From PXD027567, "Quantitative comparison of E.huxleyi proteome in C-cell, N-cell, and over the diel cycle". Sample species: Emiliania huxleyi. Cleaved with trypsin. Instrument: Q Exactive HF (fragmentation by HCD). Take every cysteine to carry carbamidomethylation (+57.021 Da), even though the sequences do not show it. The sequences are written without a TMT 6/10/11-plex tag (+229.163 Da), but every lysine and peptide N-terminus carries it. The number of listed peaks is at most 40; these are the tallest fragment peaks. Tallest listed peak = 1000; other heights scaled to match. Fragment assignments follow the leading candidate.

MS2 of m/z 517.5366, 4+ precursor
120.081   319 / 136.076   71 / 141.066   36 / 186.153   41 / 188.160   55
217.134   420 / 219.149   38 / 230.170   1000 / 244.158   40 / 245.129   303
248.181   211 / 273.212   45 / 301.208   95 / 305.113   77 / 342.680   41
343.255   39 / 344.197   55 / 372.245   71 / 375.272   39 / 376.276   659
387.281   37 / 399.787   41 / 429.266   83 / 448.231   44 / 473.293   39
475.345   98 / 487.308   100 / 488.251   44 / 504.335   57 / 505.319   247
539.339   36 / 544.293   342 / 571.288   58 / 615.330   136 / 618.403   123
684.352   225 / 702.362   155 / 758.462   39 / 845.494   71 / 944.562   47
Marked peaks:
120.081 imm(F)
217.134 internal-PF-CO
230.170 tag ion
244.158 y2-H2O++
245.129 internal-PF
273.212 a1
301.208 b1
344.197 internal-PFV
372.245 b2
376.276 y1
429.266 b3
487.308 y2-H2O
488.251 internal-PFVSG
505.319 y2
544.293 b4
615.330 b5
618.403 y3
684.352 b6-H2O
702.362 b6
758.462 y5-CH4SO
845.494 y6-CH4SO
944.562 y7-CH4SO
Assignment: AAGDASLPFVSGM[+15.9949]LEK [high, 95%]
PTMs: oxidation on M13
Precursor error: +2.4 ppm
Explained intensity: 81%
Cleavages seen: 9 of 15
Protein: Light harvesting protein (Lhcf21_1, R1CGG7)
Termini: one end was not made by the enzyme